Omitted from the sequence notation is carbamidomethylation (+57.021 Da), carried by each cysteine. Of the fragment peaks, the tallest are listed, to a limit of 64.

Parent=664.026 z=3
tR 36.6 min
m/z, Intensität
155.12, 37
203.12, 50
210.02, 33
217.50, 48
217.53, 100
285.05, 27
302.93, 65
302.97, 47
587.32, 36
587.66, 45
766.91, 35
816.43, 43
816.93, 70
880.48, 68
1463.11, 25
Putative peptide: VMKVEDREGPSSSKLVTK
ID confidence: tentative, 60%
Alternatives: -
Explained peaks: y15^2 M+1 = 816.93, y16^2 = 880.48, a2 = 203.12, y15^2 = 816.43, b5 = 587.32, y14^2 = 766.91

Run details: Derived from Homo sapiens. Sample conditions: strain: HEK293; material: cells; extract: FLAG immunoprecipitation. Digestion of the proteins employed trypsin. Acquisition: HCD on Q Exactive HF.